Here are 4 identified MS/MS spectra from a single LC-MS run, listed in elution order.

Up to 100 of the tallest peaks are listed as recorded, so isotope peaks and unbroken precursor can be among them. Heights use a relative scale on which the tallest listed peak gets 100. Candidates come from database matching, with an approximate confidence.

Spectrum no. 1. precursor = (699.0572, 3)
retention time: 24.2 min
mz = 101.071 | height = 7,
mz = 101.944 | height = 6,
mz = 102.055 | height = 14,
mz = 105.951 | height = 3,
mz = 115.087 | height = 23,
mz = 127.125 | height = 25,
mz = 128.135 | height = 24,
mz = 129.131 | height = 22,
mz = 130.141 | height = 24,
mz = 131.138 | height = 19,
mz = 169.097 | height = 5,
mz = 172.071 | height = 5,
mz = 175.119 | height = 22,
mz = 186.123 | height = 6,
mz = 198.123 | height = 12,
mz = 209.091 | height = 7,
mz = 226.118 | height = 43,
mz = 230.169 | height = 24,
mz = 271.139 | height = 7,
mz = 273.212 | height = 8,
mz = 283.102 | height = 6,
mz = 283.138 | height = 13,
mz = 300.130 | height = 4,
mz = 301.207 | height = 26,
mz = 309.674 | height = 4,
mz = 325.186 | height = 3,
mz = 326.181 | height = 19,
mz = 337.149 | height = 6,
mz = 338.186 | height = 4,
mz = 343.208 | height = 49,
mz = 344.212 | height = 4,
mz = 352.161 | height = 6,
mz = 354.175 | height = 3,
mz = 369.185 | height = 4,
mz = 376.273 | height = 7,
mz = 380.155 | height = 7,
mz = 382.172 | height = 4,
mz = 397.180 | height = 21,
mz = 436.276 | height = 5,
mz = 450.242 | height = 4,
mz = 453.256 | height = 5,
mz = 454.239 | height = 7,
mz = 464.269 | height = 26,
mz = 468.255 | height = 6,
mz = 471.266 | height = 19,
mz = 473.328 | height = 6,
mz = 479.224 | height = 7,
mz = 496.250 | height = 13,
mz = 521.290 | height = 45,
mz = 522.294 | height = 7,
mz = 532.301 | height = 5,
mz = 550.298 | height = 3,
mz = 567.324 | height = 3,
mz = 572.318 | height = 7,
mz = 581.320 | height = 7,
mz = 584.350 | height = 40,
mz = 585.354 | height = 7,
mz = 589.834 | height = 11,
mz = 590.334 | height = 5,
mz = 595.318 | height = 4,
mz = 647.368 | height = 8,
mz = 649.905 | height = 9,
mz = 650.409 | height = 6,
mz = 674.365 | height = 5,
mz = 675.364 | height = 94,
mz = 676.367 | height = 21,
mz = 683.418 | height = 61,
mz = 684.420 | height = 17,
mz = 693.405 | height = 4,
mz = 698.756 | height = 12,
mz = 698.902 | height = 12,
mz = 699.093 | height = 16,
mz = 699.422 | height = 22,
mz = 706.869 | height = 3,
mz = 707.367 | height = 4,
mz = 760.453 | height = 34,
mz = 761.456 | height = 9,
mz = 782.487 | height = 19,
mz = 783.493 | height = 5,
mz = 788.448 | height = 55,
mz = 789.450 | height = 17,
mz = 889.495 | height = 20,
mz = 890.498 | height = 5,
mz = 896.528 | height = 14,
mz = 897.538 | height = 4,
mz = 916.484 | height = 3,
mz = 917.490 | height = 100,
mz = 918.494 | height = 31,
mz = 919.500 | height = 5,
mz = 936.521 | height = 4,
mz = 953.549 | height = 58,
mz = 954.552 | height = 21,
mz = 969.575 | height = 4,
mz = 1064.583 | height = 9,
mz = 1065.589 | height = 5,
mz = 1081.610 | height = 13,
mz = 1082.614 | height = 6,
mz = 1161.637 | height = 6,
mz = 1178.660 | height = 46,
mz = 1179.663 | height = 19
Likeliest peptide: (+229.16)-AYGPGLEPQGNVVLQPAR
Estimated probability: 0.99
Theoretical neutral mass: 2094.1425 Da; Mass error: +3.5 ppm; Intensity explained: 85%
Annotation:
y1: 175.119
y3: 343.208
y4: 471.266
y5: 584.350
y6: 683.418
y7: 782.487
y8: 896.528
y9: 953.549
y10: 1081.610
y11: 1178.660
y11^2+: 589.834
b1: 301.207
b2: 464.269
b3: 521.290
b5: 675.364
b6: 788.448
b7: 917.490
y3-NH3: 326.181
y4-H2O: 453.256
y4-NH3: 454.239
y5-NH3: 567.324
y9-NH3: 936.521
y10-NH3: 1064.583
y11-NH3: 1161.637
y11-NH3^2+: 581.320
a1: 273.212
a2: 436.276
a5: 647.368
a6: 760.453
a7: 889.495
int(PA): 169.097
int(GN): 172.071
int(PQ-CO): 198.123
int(PQ): 226.118
int(GNV): 271.139
int(PQG): 283.138
int(QGN): 300.130
int(GPGL): 325.186
int(PQGN): 397.180
int(PQGNV): 496.250
int(PQGNVV): 595.318
imm(Q): 101.071
imm(E): 102.055
intact tag: 230.169
reporter: 127.125
reporter: 128.135
reporter: 129.131
reporter: 130.141
reporter: 131.138
y3 iso1: 344.212
b3 iso1: 522.294
y5 iso1: 585.354
y11^2+ iso1: 590.334
b5 iso1: 676.367
y6 iso1: 684.420
a6 iso1: 761.456
y7 iso1: 783.493
b6 iso1: 789.450
a7 iso1: 890.498
y8 iso1: 897.538
b7 iso1: 918.494
b7 iso2: 919.500
y9 iso1: 954.552
y10-NH3 iso1: 1065.589
y10 iso1: 1082.614
y11 iso1: 1179.663

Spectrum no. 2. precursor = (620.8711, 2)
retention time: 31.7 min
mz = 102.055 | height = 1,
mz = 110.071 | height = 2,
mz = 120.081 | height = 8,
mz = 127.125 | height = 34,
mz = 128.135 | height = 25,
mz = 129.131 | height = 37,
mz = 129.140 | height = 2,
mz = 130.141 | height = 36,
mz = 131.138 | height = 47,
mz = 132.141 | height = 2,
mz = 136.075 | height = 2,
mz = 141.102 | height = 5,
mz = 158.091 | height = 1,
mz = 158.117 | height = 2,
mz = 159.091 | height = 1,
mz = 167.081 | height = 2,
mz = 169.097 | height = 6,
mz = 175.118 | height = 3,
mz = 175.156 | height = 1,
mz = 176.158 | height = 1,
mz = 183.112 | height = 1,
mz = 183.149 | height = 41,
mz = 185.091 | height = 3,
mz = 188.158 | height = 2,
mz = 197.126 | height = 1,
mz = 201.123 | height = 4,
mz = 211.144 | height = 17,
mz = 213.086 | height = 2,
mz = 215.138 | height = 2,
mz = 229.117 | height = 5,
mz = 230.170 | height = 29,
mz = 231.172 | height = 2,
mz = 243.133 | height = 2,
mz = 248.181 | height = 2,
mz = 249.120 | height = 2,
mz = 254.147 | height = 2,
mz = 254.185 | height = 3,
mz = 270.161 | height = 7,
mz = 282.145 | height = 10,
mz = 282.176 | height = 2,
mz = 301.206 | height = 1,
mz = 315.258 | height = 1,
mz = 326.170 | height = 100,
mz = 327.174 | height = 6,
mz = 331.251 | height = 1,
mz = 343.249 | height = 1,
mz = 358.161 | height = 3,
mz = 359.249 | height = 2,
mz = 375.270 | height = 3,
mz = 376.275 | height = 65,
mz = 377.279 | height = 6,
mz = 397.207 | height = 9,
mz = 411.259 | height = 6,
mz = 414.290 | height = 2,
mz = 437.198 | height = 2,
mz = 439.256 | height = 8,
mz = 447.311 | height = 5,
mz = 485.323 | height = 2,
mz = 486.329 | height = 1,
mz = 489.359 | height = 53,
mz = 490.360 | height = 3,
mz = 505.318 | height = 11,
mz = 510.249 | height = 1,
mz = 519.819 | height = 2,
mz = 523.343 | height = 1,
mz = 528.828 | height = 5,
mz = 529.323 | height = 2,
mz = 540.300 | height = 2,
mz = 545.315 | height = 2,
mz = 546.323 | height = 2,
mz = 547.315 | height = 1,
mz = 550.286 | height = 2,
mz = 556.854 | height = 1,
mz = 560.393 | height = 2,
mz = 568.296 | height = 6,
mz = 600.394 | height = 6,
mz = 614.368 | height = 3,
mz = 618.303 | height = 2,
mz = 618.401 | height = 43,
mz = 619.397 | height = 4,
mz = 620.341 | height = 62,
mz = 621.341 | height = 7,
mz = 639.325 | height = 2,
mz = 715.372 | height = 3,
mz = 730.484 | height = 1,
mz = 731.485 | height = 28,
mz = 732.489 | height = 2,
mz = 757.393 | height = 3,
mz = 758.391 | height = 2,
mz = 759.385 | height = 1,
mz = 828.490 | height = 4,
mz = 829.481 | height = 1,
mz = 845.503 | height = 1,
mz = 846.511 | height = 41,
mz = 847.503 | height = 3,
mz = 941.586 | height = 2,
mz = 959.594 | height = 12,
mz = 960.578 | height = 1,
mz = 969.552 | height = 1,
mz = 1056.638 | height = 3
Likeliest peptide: (+42.01)-AAPLDLELK(+229.16)
Estimated probability: 0.99
Theoretical neutral mass: 1239.7277 Da; Mass error: -0.1 ppm; Intensity explained: 78%
Annotation:
y1: 376.275
y2: 489.359
y3: 618.401
y4: 731.485
y5: 846.511
y6: 959.594
y7^2+: 528.828
b2: 185.091
b3: 282.145
y1-NH3: 359.249
y3-H2O: 600.394
y5-NH3: 829.481
y6-H2O: 941.586
y7-H2O^2+: 519.819
b2-H2O: 167.081
a3: 254.147
int(AP-CO): 141.102
int(AP): 169.097
int(PL-CO): 183.149
int(LD-CO): 201.123
int(PL): 211.144
int(LE-CO): 215.138
int(LD): 229.117
int(LE): 243.133
int(PLD): 326.170
int(DLE): 358.161
int(APLD): 397.207
int(PLDL): 439.256
int(PLDLE): 568.296
imm(E): 102.055
intact tag: 230.170
reporter: 127.125
reporter: 128.135
reporter: 129.131
reporter: 129.140
reporter: 130.141
reporter: 131.138
reporter iso1: 132.141
intact tag iso1: 231.172
int(PLD) iso1: 327.174
y1 iso1: 377.279
y2 iso1: 490.360
y4 iso1: 732.489
Likely co-fragmented peptide: (+229.16)-ALAENC(+57.02)LVPDLWAR (3+, m/z 619.67): y1 175.118, b2 414.290, y4 545.315, b4 614.368, y6 757.393, y8 969.552

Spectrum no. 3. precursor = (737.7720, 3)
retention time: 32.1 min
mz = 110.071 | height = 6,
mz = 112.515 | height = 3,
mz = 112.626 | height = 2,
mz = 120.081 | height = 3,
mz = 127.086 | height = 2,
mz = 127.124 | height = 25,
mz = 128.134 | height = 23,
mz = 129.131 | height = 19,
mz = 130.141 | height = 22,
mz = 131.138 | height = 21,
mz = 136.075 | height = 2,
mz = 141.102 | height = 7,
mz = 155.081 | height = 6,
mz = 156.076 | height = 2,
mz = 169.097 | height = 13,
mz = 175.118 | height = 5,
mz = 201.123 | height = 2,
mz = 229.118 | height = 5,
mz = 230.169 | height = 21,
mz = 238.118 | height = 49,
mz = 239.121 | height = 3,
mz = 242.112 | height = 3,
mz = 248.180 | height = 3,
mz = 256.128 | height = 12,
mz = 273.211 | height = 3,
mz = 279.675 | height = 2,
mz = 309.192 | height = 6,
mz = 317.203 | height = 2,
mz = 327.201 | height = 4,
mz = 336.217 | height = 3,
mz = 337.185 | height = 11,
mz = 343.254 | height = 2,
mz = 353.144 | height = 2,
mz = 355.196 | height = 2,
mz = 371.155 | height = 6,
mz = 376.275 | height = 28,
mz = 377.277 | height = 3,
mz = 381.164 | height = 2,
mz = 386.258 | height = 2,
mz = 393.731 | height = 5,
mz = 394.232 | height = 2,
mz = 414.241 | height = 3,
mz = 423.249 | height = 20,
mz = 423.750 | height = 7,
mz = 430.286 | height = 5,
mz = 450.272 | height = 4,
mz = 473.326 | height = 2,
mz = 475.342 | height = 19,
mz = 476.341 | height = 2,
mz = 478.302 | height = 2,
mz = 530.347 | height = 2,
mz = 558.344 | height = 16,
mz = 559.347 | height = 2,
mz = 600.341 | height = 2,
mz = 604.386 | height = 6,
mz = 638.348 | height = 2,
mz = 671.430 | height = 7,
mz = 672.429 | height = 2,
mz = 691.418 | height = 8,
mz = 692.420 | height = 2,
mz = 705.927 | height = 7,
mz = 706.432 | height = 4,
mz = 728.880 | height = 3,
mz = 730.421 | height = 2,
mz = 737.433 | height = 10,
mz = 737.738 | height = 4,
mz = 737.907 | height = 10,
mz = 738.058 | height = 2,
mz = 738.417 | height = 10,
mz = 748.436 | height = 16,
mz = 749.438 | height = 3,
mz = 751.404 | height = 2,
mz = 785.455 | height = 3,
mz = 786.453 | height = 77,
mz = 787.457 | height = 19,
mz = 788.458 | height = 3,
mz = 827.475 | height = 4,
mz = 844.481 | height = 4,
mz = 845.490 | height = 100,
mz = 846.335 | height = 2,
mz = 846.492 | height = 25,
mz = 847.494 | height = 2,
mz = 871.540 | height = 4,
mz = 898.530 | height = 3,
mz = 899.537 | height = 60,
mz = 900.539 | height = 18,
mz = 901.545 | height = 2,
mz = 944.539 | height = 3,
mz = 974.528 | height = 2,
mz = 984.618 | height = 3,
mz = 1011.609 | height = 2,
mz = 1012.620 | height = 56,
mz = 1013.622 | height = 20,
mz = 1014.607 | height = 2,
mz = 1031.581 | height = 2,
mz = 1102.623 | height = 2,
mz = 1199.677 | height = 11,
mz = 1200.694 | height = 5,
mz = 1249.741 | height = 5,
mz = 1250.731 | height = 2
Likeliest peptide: (+229.16)-SLQLDIIPASVPGSEVK(+229.16)
Estimated probability: 0.99
Theoretical neutral mass: 2210.2928 Da; Mass error: +0.6 ppm; Intensity explained: 84%
Annotation:
y1: 376.275
y2: 475.342
y3: 604.386
y4: 691.418
y5: 748.436
y6: 845.490
y6^2+: 423.249
y8: 1031.581
y9: 1102.623
y10: 1199.677
y10^2+: 600.341
y14^2+: 827.475
b1: 317.203
b2: 430.286
b3: 558.344
b4: 671.430
b5: 786.453
b6: 899.537
b7: 1012.620
y5-H2O: 730.421
y6-H2O^2+: 414.241
b10-H2O: 1249.741
a3: 530.347
a6: 871.540
int(PG-CO): 127.086
int(PA-CO): 141.102
int(PG): 155.081
int(PA): 169.097
int(LD-CO): 201.123
int(LD): 229.118
int(PAS-H2O): 238.118
int(PGS): 242.112
int(PAS): 256.128
int(PASV): 355.196
int(PGSE): 371.155
intact tag: 230.169
reporter: 127.124
reporter: 128.134
reporter: 129.131
reporter: 130.141
reporter: 131.138
int(PAS-H2O) iso1: 239.121
y1 iso1: 377.277
y6^2+ iso1: 423.750
y2 iso1: 476.341
b3 iso1: 559.347
b4 iso1: 672.429
y4 iso1: 692.420
y5 iso1: 749.438
b5 iso1: 787.457
b5 iso2: 788.458
y6 iso1: 846.492
y6 iso2: 847.494
b6 iso1: 900.539
b6 iso2: 901.545
b7 iso1: 1013.622

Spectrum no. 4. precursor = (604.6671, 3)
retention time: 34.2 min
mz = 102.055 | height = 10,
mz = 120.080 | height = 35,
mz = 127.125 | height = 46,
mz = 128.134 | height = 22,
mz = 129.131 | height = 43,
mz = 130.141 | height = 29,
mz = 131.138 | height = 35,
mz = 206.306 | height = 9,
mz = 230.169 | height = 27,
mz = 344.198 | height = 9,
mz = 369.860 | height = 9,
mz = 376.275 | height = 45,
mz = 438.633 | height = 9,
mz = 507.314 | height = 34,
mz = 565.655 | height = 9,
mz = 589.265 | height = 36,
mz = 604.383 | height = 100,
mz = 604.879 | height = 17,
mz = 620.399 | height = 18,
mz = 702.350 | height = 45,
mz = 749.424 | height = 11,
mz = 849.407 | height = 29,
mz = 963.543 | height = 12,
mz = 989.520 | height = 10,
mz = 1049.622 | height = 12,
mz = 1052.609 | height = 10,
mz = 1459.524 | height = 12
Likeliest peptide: (+229.16)-EDDIFLTELMK(+229.16)
Estimated probability: 0.99
Theoretical neutral mass: 1810.9792 Da; Mass error: +0.1 ppm; Intensity explained: 62%
Annotation:
y1: 376.275
y2: 507.314
y3: 620.399
b3: 589.265
b4: 702.350
imm(E): 102.055
imm(F): 120.080
intact tag: 230.169
reporter: 127.125
reporter: 128.134
reporter: 129.131
reporter: 130.141
reporter: 131.138

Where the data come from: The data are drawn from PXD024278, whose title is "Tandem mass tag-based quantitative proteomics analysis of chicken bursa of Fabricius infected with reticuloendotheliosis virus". This sample is of Gallus gallus origin. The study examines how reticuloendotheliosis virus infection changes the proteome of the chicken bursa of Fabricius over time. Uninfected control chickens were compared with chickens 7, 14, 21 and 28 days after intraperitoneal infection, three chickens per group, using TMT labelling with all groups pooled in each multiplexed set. The sample: strain: specific-pathogen-free chicken; material: bursa of Fabricius; fraction: 5. Digestion enzyme: trypsin. Recorded with HCD fragmentation (instrument: Q Exactive Plus).